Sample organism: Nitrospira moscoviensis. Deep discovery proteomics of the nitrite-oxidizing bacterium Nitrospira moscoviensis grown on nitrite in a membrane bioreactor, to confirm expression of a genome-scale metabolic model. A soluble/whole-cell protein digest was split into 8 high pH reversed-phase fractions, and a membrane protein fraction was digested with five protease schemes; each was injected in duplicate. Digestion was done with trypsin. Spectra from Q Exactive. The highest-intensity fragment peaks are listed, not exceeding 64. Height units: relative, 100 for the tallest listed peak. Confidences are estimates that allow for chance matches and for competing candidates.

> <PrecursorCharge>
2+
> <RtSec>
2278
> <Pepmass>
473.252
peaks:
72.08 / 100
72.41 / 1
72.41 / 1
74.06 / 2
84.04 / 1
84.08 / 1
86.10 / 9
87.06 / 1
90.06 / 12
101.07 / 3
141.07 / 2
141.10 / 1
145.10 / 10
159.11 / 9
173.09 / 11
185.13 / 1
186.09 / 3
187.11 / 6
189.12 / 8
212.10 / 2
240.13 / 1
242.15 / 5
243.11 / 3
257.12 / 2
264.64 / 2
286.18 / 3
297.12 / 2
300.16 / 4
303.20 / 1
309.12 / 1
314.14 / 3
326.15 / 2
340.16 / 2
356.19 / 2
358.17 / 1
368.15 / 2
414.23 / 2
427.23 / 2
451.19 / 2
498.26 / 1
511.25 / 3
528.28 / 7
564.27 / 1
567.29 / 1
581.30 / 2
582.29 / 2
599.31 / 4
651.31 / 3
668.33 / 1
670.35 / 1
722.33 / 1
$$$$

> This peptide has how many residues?
Residue count: 10.

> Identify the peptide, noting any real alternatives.
TALQNAASVA [secure]

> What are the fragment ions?
72.08 -> imm V; 74.06 -> a1; 84.04 -> imm Q-NH3; 86.10 -> imm L/I; 87.06 -> imm N; 90.06 -> y1; 101.07 -> imm Q; 145.10 -> a2; 159.11 -> SV-CO internal; 173.09 -> b2; 185.13 -> AL internal; 186.09 -> NA internal; 187.11 -> SV internal; 189.12 -> y2; 242.15 -> LQ internal; 243.11 -> QN internal; 257.12 -> NAA internal; 286.18 -> b3; 314.14 -> QNA internal; 356.19 -> LQN internal; 414.23 -> b4; 427.23 -> ALQN internal; 511.25 -> b5-NH3; 528.28 -> b5; 581.30 -> b6-H2O; 582.29 -> b6-NH3; 599.31 -> b6; 670.35 -> b7

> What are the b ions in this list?
b2, b3, b4, b5, b6 and b7.

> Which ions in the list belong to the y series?
y1 and y2.

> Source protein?
Chaperonin GroEL (groEL, A0A0K2G9S5), residues 501 to 510.